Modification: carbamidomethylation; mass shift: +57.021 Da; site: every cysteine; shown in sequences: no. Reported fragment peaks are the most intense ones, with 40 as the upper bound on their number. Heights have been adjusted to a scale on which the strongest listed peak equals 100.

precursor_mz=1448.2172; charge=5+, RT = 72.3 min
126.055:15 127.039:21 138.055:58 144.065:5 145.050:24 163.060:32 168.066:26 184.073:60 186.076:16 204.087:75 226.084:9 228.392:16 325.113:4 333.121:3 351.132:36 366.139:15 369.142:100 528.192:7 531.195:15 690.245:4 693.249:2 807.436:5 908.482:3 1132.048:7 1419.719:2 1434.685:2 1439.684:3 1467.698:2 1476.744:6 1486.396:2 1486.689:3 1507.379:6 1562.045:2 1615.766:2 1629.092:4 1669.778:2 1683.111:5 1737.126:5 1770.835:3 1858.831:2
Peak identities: nothing assigned
Top candidate: unidentified
Observed mass: 7236.050 Da

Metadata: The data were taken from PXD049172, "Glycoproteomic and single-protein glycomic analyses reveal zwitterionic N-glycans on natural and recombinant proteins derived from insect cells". Species listed for the study: Spodoptera frugiperda and Trichoplusia ni. Sample conditions: strain: Sf9; material: whole cell lysate; medium: IPL-41 medium without additives; time: 4 days; extract: tryptic glycopeptides, IP-HILIC enriched; fraction: IP-HILIC fraction 37. The peptides result from digestion with trypsin. Spectra from Orbitrap Exploris 480.